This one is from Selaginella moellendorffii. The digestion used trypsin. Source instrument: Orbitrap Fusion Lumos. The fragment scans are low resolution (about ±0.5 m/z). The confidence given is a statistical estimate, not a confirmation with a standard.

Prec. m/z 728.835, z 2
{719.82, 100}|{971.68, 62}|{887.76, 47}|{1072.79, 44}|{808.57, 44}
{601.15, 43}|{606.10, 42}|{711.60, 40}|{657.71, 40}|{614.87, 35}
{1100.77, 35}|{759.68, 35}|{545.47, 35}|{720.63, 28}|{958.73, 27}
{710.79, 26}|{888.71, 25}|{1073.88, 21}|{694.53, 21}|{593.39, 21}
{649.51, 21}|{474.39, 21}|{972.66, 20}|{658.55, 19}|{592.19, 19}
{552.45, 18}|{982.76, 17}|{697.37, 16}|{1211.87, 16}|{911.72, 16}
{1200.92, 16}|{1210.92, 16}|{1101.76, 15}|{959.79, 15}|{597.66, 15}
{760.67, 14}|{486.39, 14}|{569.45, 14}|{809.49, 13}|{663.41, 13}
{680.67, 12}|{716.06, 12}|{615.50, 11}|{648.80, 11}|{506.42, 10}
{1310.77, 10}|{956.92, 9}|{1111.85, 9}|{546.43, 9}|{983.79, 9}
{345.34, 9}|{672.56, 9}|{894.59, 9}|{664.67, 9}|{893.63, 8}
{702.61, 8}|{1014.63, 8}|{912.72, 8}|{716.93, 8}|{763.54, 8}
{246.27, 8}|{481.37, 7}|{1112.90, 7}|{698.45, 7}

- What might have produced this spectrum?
  LDQEYNTSDMLK
Confidence: 99%
Competing matches: none

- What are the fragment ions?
  - b4+, 486.39
- y4+, 506.42
- y5+, 593.39
- y10-H2O++, 606.10
- y10++, 614.87
- b5+, 649.51
- y11++, 672.56
- y6+, 694.53
- precursor-H2O++, 719.82
- b6+, 763.54
- y7+, 808.57
- y7+ isotope, 809.49
- y8+, 971.68
- y8+ isotope, 972.66
- y9+, 1100.77
- y9+ isotope, 1101.76
- b11+, 1310.77

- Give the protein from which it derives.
  4-hydroxy-3-methylbut-2-enyl diphosphate reductase (SELMODRAFT_163924, D8QQT9), residues 90 to 101 (other genes whose proteins hold it: 2).

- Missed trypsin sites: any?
  Missed sites: 0.